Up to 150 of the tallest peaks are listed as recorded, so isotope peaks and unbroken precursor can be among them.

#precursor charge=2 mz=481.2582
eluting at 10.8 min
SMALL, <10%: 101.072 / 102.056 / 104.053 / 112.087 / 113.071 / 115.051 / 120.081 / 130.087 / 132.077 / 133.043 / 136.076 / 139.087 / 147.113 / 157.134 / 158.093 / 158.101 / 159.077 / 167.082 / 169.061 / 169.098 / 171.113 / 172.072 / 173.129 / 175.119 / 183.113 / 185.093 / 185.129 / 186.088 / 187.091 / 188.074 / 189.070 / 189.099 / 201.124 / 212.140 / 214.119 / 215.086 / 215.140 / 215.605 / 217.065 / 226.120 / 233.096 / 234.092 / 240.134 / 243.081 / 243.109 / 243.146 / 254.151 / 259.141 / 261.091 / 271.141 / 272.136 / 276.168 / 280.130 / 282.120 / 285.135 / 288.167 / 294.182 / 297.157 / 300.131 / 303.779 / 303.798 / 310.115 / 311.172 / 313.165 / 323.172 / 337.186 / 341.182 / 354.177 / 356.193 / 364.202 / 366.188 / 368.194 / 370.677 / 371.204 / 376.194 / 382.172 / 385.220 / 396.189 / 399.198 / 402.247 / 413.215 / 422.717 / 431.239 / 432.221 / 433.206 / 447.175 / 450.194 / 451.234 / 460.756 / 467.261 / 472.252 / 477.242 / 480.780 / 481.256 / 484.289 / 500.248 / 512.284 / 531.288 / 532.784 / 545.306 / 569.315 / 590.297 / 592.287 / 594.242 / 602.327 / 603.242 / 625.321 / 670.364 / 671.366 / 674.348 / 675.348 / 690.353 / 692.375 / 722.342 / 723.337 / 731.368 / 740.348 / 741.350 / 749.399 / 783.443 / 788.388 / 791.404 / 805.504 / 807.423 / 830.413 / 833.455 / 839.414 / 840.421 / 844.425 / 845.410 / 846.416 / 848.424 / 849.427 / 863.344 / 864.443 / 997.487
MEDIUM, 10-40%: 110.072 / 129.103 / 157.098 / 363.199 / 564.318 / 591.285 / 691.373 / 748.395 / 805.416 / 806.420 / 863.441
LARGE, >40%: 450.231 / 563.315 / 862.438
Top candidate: VGGGQLSSTR
Confidence: secure, 99%
Modified residues: none
Molecular formula: C38H68N14O15
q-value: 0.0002
From protein: Hemicentin-1-like (LOC116308725, A0A6P8J4T8)
Precursor neutral mass: 960.502 Da
Residues whose order the peaks leave open: none
Peak assignments:
| m/z | ion |
|---|---|
| 101.072 | Q immonium |
| 112.087 | R-NH3 immonium |
| 115.051 | internal-GG |
| 129.103 | a2+ |
| 139.087 | b2-H2O+ |
| 157.098 | b2+ |
| 158.093 | y1-NH3+ |
| 158.101 | b2+ 13C |
| 172.072 | internal-GGG |
| 173.129 | internal-LS-CO |
| 175.119 | y1+ |
| 183.113 | internal-LS-H2O |
| 186.088 | internal-GQ |
| 201.124 | internal-LS |
| 214.119 | b3+ |
| 243.109 | internal-GGQ |
| 243.146 | a4+ |
| 259.141 | y2-NH3+ |
| 271.141 | b4+ |
| 276.168 | y2+ |
| 300.131 | internal-GGGQ |
| 337.186 | y6-H2O++ |
| 356.193 | internal-GGQL |
| 363.199 | y3+ |
| 364.202 | y3+ 13C |
| 366.188 | y7-NH3++ |
| 371.204 | a5+ |
| 382.172 | b5-NH3+ |
| 399.198 | b5+ |
| 422.717 | y9-H2O++ |
| 432.221 | y4-H2O+ |
| 433.206 | y4-NH3+ |
| 450.231 | y4+ |
| 451.234 | y4+ 13C |
| 472.252 | parent-H2O++ |
| 481.256 | parent++ |
| 484.289 | a6+ |
| 512.284 | b6+ |
| 545.306 | y5-H2O+ |
| 563.315 | y5+ |
| 564.318 | y5+ 13C |
| 674.348 | y6-NH3+ |
| 675.348 | y6-NH3+ 13C |
| 691.373 | y6+ |
| 692.375 | y6+ 13C |
| 731.368 | y7-NH3+ |
| 748.395 | y7+ |
| 749.399 | y7+ 13C |
| 788.388 | y8-NH3+ |
| 805.416 | y8+ |
| 806.420 | y8+ 13C |
| 807.423 | y8+ 13C2 |
| 844.425 | y9-H2O+ |
| 845.410 | y9-NH3+ |
| 846.416 | y9-NH3+ 13C |
| 862.438 | y9+ |
| 863.441 | y9+ 13C |
| 864.443 | y9+ 13C2 |

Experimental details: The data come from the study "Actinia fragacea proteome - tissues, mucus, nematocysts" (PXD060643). The sample derives from Actinia fragacea. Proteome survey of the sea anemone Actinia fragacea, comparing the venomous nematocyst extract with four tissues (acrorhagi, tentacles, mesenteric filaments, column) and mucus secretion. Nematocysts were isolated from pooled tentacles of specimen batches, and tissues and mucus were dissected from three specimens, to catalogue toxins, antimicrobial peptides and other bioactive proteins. SDT lysis with sonication (tissues homogenised), FASP with trypsin digestion, C18 desalting; nano-LC-MS/MS on PepMap C18 column, Q Exactive HF, positive mode, data-dependent top-15 acquisition. Conditions of this sample: extract: SDT buffer protein extract, trypsin digest. The protein sample was treated with trypsin for digestion. Acquisition details: instrument Q Exactive HF, fragmentation HCD.